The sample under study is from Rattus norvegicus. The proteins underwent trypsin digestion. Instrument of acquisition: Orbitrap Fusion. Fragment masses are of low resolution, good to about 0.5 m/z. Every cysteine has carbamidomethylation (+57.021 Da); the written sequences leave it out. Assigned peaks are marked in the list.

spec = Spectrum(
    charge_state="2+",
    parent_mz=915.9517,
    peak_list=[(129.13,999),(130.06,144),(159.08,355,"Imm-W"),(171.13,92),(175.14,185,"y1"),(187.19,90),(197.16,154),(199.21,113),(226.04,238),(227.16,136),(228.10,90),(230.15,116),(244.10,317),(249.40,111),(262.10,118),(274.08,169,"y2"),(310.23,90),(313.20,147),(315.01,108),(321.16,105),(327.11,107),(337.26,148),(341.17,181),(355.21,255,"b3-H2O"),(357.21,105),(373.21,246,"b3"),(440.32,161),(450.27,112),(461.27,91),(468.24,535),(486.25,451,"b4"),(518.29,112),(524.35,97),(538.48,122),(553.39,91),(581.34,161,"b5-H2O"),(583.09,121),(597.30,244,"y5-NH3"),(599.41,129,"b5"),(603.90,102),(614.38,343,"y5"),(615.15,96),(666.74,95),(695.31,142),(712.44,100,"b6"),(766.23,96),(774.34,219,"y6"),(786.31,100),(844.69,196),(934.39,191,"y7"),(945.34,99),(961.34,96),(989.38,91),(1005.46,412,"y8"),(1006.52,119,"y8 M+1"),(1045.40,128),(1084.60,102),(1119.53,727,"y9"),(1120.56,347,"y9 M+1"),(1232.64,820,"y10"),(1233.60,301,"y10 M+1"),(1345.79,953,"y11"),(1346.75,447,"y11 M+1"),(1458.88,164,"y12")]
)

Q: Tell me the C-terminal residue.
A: That is arginine (R).

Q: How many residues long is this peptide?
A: 15 residues.

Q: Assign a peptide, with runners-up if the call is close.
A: EDKILLNACCPGWVR
Estimated confidence: almost certain
Competing matches: none

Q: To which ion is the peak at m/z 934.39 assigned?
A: m/z 934.39 represents y7, namely the last 7 residues (CCPGWVR), charge 1+.

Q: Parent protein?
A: Carbonyl reductase [NADPH] 1 (Cbr1, P47727), residues 218 to 232 (shared; other genes: 5).

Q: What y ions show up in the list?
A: y1, y2, y5, y6, y7, y8, y9, y10, y11 and y12.